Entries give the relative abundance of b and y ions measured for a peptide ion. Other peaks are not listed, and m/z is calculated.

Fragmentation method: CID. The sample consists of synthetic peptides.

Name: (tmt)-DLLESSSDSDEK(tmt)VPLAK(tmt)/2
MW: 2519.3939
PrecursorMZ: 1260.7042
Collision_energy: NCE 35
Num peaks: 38
376.2757 8 y1
447.3128 16 y2
458.2812 9 b2
560.3969 2 y3
571.3653 10 b3
657.4497 100 y4
700.4079 22 b4
722.9424 18 y9++
756.5181 16 y5
780.4559 2 y10++
787.4399 8 b5
823.9719 2 y11++
867.4879 5 y12++
874.4719 5 b6
882.9488 10 b12++
911.0039 12 y13++
932.4830 16 b13++
961.5040 5 b7
975.5252 6 y14++
1032.0673 7 y15++
1037.5514 7 b15++
1073.0699 14 b16++
1076.5309 67 b8
1088.6093 70 y16++
1113.7760 20 y6
1163.5630 4 b9
1242.8186 59 y7
1278.5898 48 b10
1357.8456 3 y8
1407.6324 17 b11
1444.8776 51 y9
1559.9045 3 y10
1646.9365 4 y11
1733.9685 4 y12
1764.8904 20 b12
1821.0006 13 y13
1863.9587 69 b13
1950.0432 2 y14

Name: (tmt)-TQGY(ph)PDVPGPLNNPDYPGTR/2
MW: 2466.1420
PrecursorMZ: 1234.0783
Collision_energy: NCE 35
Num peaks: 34
430.2408 12 y4
459.2765 5 b2
516.2979 4 b3
593.3042 76 y5
650.8177 4 y12++
699.3441 1 y13++
708.3311 1 y6
759.3276 23 b4
805.3839 22 y7
806.3917 10 y15++
856.3804 2 b5
919.4268 11 y8
971.4073 100 b6
976.4329 2 y17++
1004.9437 3 y18++
1033.4697 13 y9
1068.9729 2 y19++
1070.4757 68 b7
1146.5538 44 y10
1167.5284 9 b8
1224.5499 4 b9
1243.6066 6 y11
1300.6281 7 y12
1321.6027 21 b10
1397.6808 73 y13
1434.6868 6 b11
1496.7493 80 y14
1548.7297 10 b12
1611.7761 2 y15
1662.7726 14 b13
1708.8290 24 y16
1759.8254 2 b14
1874.8523 42 b15
1951.8586 3 y17

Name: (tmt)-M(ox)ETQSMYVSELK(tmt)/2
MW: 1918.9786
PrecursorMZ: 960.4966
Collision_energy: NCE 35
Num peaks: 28
376.2757 57 y1
377.2056 14 b1
484.2867 6 y6++
489.3598 70 y2
506.2482 8 b2
549.8069 1 y7++
593.3230 2 y8++
607.2959 6 b3
618.4024 30 y3
657.3523 1 y9++
705.4344 100 y4
707.8761 1 y10++
735.3544 12 b4
772.3974 2 y11++
804.5028 47 y5
822.3865 9 b5
953.4269 3 b6
967.5662 40 y6
1098.6067 20 y7
1116.4904 21 b7
1185.6387 26 y8
1215.5587 31 b8
1302.5907 7 b9
1313.6973 15 y9
1414.7449 24 y10
1431.6333 28 b10
1543.7875 12 y11
1544.7174 27 b11

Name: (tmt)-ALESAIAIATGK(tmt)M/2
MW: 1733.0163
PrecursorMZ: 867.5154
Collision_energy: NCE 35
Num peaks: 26
301.2073 26 b1
414.2914 28 b2
507.3162 12 y2
517.3175 5 y8++
543.3340 53 b3
564.3377 37 y3
630.3660 37 b4
660.8734 19 y11++
665.3854 49 y4
701.4031 96 b5
717.4154 14 y12++
736.4225 100 y5
792.9899 25 b12++
814.4872 96 b6
849.5065 65 y6
885.5243 74 b7
920.5436 65 y7
998.6083 51 b8
1033.6277 28 y8
1069.6455 28 b9
1104.6648 14 y9
1170.6931 11 b10
1191.6969 26 y10
1227.7146 4 b11
1320.7395 9 y11
1433.8235 5 y12

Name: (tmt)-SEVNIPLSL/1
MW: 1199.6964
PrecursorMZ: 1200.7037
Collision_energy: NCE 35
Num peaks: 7
446.2448 9 b2
545.3132 10 b3
659.3562 62 b4
772.4402 100 b5
869.4930 3 b6
982.5771 14 b7
1069.6091 13 b8

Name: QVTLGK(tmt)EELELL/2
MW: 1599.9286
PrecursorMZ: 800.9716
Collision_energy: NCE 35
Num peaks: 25
329.1819 4 b3
428.7763 3 b6++
442.2660 4 b4
487.3126 2 y4
493.2976 5 b7++
499.2875 5 b5
557.8189 46 b8++
580.3422 14 y8++
614.3610 21 b9++
616.3552 6 y5
636.8843 35 y9++
678.8823 39 b10++
687.4081 19 y10++
735.4243 100 b11++
736.9423 46 y11++
745.3978 29 y6
856.5453 1 b6
985.5880 4 b7
1102.6558 3 y7
1114.6306 3 b8
1159.6771 4 y8
1227.7146 2 b9
1272.7612 6 y9
1356.7572 1 b10
1373.8090 5 y10

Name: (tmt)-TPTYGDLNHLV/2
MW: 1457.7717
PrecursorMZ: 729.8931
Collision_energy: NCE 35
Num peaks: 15
231.1703 5 y2
331.2179 4 b1
368.2292 3 y3
482.2722 1 y4
529.3184 2 b3
595.3562 5 y5
614.8116 100 b9++
671.3536 58 b10++
692.3817 2 b4
767.4046 1 y7
864.4301 15 b6
977.5141 5 b7
1091.5570 23 b8
1128.5684 4 y10
1228.6160 2 b9